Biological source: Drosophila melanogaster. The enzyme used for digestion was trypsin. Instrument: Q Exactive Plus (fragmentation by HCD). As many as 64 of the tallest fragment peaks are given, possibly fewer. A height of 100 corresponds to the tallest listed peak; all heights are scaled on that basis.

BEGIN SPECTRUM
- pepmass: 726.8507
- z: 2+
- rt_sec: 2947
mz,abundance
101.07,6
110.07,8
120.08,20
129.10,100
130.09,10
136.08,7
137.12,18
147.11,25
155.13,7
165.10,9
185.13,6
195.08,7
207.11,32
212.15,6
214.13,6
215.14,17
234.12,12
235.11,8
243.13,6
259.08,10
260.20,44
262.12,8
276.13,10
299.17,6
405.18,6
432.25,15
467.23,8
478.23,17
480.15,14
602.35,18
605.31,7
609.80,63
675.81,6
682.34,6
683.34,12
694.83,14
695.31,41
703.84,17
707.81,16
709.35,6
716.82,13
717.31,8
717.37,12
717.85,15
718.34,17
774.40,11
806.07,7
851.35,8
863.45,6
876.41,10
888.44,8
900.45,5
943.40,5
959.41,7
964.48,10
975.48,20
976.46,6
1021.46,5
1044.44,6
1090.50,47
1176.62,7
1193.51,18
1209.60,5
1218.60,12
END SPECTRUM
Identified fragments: 120.08 = Imm-F | 129.10 = y1-H2O | 130.09 = y1-NH3 | 147.11 = y1 | 207.11 = a2 | 235.11 = b2 | 260.20 = y2 | 432.25 = y4 | 478.23 = b4 | 602.35 = y6 | 609.80 = y12++ | 683.34 = y13++ | 717.37 = y7 | 717.85 = p-H2O++ | 718.34 = p-NH3++ | 774.40 = y8 | 851.35 = b8 | 888.44 = y9 | 975.48 = y10 | 1021.46 = b10 | 1090.50 = y11 | 1193.51 = b12 | 1218.60 = y12
Candidate sequences:
1) SFKDSNGDGIGDLK: 99%
Molecular formula: C61H97N17O24
Monoisotopic mass: 1451.6892 Da
Precursor error: -1.6 ppm
Bond coverage: 11 of 13
Precursor neutral mass: 1451.687 Da
Residues whose order the peaks leave open: G9-I10, G11-D12